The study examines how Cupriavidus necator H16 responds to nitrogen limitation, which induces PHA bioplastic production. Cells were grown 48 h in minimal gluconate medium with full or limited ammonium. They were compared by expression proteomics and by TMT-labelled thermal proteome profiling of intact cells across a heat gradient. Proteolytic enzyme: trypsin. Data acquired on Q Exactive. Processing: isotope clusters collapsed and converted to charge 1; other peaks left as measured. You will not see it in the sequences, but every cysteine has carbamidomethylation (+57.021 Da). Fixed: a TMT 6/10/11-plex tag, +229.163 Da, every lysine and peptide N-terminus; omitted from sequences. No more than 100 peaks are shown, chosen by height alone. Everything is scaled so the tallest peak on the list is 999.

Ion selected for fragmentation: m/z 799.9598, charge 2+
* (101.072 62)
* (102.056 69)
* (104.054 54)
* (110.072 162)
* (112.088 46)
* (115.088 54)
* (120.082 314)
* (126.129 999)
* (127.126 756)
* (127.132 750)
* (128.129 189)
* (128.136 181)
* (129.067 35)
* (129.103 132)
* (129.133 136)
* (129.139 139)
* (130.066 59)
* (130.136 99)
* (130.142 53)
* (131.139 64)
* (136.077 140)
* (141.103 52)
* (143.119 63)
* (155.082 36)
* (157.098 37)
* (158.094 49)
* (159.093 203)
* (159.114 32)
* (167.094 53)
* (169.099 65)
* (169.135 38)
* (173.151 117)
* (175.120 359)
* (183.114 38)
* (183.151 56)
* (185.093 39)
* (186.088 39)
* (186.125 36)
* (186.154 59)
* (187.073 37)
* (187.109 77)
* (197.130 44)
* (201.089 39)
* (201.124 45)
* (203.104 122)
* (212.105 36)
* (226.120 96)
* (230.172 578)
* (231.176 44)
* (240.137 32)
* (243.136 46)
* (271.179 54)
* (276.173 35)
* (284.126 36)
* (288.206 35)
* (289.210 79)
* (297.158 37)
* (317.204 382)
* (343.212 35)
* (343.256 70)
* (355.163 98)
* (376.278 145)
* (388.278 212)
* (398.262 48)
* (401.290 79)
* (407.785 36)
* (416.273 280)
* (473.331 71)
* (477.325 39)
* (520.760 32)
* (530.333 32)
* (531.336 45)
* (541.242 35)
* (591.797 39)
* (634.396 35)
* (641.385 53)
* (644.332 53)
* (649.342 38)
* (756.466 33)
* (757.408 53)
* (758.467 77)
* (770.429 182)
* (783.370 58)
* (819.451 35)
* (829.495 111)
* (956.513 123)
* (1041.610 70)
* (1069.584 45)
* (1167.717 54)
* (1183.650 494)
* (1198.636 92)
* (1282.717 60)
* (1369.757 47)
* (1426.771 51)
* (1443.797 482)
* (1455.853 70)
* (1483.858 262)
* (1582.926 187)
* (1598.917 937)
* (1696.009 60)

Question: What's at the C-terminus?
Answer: Arginine, i.e. R.

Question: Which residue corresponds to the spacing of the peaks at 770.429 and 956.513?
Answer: A residue mass of 186.079, that of tryptophan (W), matches the observed gap of 186.084.

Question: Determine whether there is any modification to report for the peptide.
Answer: Nope.

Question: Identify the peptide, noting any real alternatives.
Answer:
1. SVPQEWLEIIR (99%)

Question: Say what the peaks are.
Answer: {"126.129": "reporter", "1598.917": "parent", "127.126": "reporter", "127.132": "reporter", "230.172": "intact tag", "1183.650": "y(9)", "317.204": "b(1)", "175.120": "y(1)", "416.273": "b(2)", "388.278": "a(2)", "159.093": "imm(W)", "128.129": "reporter", "770.429": "b(5)", "128.136": "reporter", "129.139": "reporter", "129.133": "reporter", "956.513": "b(6)", "829.495": "y(6)", "130.136": "reporter", "355.163": "int PQE", "1198.636": "b(8)", "289.210": "a(1)", "401.290": "y(3)", "102.056": "imm(E)", "131.139": "reporter", "101.072": "imm(Q)", "1282.717": "y(10)", "783.370": "int PQEWLE", "271.179": "y(2)-17", "641.385": "b(4)", "130.142": "reporter", "158.094": "y(1)-17", "398.262": "b(2)-18", "112.088": "imm(R-17)", "1069.584": "b(7)", "231.176": "intact tag iso1", "541.242": "int PQEW", "288.206": "y(2)", "530.333": "y(4)"}

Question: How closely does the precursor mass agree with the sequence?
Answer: By calculation the m/z is 799.9588, which means an error of +1.2 ppm.